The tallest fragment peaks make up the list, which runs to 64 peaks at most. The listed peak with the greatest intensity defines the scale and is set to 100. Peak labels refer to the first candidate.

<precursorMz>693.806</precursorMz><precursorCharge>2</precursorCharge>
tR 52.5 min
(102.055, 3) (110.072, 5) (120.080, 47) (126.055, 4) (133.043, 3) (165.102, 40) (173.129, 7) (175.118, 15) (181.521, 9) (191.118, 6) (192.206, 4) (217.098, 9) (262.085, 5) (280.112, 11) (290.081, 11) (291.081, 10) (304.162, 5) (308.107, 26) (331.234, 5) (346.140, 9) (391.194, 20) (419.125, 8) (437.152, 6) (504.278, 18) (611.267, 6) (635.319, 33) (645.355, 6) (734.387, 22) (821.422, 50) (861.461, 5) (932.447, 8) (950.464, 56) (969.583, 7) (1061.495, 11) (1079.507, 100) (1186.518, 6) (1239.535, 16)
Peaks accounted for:
y9 1079.507
y8 950.464
y7 821.422
immonium F 120.080
y5 635.319
b2 308.107
y6 734.387
y3 391.194
y4 504.278
y10 1239.535
y1 175.118
y9-H2O 1061.495
a2 280.112
internal C(+57.02)E 290.081
internal C(+57.02)EE 419.125
y8-H2O 932.447
b3 437.152
y10-H2O^2 611.267
y2 304.162
internal C(+57.02)E-CO 262.085
immonium C(cam) 133.043
immonium E 102.055
Peptide call: FC(+57.02)EESVMISER, 99%
Formula: C57H91N15O21S2 | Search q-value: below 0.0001 | Protein match: Transmembrane protein (TGME49_226500, S8G606) | Residues: 60-70 | Observed mass: 1385.597 Da | Order taken from the database: none

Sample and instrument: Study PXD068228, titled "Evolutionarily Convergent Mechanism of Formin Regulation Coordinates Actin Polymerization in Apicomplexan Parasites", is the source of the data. The sample analysed here came from Toxoplasma gondii ME49. The sample: strain: ME49; extract: in-gel tryptic digest. Protease used: trypsin. Acquisition instrument: Orbitrap Eclipse.